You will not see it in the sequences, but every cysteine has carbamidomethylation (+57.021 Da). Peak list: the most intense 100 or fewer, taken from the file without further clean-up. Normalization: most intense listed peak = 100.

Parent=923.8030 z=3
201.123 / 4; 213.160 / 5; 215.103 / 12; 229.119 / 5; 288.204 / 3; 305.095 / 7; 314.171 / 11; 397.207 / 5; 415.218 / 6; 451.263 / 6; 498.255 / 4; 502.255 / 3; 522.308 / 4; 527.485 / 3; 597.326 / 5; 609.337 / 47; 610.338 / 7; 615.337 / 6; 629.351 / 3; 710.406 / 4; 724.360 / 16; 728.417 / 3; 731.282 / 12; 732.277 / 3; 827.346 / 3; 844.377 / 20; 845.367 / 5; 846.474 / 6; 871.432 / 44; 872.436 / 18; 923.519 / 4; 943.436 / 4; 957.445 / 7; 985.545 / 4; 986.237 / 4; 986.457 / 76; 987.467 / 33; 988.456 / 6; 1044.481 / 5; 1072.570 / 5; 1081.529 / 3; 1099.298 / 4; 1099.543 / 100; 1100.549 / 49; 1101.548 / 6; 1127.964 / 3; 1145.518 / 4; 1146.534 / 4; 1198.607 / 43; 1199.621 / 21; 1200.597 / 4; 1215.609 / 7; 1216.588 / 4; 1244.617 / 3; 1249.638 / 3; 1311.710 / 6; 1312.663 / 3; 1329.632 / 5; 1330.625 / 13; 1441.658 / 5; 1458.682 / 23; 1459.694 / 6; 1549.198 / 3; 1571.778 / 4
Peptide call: VDVTSLLKEDDNELVIDFDSAYLR
Confidence in the match: 99%
Competing matches: n/a
Modified residues: none
Elemental formula: C122H193N29O44
Monoisotopic mass: 2768.3756 Da
Error: +4.2 ppm
Matched intensity: 78%
Backbone bonds with an ion: 20 of 23
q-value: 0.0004
Taxon: Sordaria macrospora
Marked peaks:
201.123,internal VT
213.160,internal LV
215.103,b2
229.119,internal ID
288.204,y2
314.171,b3
397.207,b4-H2O
415.218,b4
451.263,y3
502.255,b5
522.308,y4
597.326,b6-H2O
609.337,y5
610.338,y5 M+1
615.337,b6
710.406,b7-H2O
724.360,y6
728.417,b7
871.432,y7
872.436,y7 M+1
957.445,y16++
985.545,b9
986.457,y8
987.467,y8 M+1
1081.529,y9-H2O
1099.543,y9
1100.549,y9 M+1
1101.548,y9 M+2
1198.607,y10
1215.609,b11
1311.710,y11
1329.632,b12
1441.658,b13-NH3
1458.682,b13
1459.694,b13 M+1
1571.778,b14

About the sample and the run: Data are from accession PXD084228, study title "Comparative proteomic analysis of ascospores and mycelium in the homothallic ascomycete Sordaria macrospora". The origin of the sample is Sordaria macrospora. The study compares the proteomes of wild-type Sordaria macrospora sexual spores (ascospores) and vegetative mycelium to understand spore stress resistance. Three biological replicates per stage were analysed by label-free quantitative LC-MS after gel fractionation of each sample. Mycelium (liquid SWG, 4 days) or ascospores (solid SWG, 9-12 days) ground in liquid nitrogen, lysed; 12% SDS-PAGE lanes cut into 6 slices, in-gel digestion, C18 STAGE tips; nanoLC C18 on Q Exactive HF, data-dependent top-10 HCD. Conditions of this sample: genotype: wild type; medium: SWG medium. The protein sample was treated with trypsin for digestion. Setup: Q Exactive HF, HCD.